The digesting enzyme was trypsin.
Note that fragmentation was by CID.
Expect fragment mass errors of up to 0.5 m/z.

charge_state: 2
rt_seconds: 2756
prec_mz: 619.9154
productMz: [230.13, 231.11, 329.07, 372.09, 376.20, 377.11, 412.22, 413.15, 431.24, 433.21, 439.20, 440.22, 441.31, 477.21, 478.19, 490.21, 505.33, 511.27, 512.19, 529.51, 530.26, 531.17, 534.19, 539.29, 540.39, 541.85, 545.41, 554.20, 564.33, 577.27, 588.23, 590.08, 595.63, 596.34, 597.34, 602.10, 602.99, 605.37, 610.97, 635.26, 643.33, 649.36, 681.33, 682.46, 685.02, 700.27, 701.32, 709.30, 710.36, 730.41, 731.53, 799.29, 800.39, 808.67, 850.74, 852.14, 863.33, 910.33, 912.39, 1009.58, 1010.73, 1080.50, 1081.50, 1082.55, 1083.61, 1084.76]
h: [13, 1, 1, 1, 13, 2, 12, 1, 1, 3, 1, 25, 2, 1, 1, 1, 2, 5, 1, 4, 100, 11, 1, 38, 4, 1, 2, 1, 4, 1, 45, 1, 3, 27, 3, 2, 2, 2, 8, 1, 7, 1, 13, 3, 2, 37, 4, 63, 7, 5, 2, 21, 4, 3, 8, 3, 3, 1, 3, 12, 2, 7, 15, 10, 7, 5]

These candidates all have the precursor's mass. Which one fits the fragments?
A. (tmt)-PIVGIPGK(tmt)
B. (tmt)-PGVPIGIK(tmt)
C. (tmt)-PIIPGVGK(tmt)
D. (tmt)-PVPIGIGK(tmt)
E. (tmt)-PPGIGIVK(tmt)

(tmt)-PIVGIPGK(tmt) (A). How many b and y ions does each candidate match? 12 for A, 3 for B, 6 for C, 5 for D and 4 for E.

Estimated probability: 99%
Fragment assignments: 376.20 is y1 | 377.11 is y1 isotope | 412.22 is a2 | 433.21 is y2 | 440.22 is b2 | 441.31 is b2 isotope | 511.27 is a3 | 530.26 is y3 | 531.17 is y3 isotope | 539.29 is b3 | 540.39 is b3 isotope | 596.34 is b4 | 597.34 is b4 isotope | 610.97 is precursor-18^2+ | 643.33 is y4 | 681.33 is a5 | 700.27 is y5 | 701.32 is y5 isotope | 709.30 is b5 | 710.36 is b5 isotope | 799.29 is y6 | 800.39 is y6 isotope | 863.33 is b7 | 912.39 is y7